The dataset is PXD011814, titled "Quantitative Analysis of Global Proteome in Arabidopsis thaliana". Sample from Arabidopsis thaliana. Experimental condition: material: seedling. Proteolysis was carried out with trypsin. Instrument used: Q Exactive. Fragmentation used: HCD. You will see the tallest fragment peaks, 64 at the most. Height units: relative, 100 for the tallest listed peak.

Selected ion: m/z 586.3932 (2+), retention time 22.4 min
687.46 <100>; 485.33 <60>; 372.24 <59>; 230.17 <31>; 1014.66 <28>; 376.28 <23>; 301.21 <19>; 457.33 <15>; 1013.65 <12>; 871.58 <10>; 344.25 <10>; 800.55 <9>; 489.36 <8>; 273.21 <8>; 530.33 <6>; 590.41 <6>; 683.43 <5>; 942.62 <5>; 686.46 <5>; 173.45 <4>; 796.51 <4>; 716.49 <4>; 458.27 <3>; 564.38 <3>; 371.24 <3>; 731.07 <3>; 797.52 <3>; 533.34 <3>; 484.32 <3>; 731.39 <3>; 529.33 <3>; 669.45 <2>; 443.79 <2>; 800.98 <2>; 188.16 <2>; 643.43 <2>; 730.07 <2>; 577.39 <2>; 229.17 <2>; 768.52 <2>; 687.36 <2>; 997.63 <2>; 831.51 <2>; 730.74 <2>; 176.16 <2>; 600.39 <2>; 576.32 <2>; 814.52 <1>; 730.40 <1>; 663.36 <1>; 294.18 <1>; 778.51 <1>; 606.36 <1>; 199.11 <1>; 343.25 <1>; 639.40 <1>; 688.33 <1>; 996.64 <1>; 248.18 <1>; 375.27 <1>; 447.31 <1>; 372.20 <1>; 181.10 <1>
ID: [TMT6plex]-AAIPTIK[TMT6plex]
P(correct): 0.99
Other candidates: none in contention
Modified residues: a TMT 6/10/11-plex tag on the N-terminus and a TMT 6/10/11-plex tag on K7 | Elemental formula: C49[13C]8H100N10[15N]2O13 | Calculated monoisotopic mass: 1170.7742 Da | Error: -2.0 ppm | Matched intensity: 74% | Bonds covered: 6 of 6 | Order taken from the database: none
Explained peaks:
- y4+, 687.46
- b3+, 485.33
- b2+, 372.24
- tag ion, 230.17
- y1+, 376.28
- b1+, 301.21
- a3+, 457.33
- y6+, 871.58
- a2+, 344.25
- y5+, 800.55
- y2+, 489.36
- a1+, 273.21
- y3+, 590.41
- b5+, 683.43
- b6+, 796.51
- y4-H2O+, 669.45
- precursor-H2O++, 577.39
- a6+, 768.52
- internal PT, 199.11
- internal PT-H2O, 181.10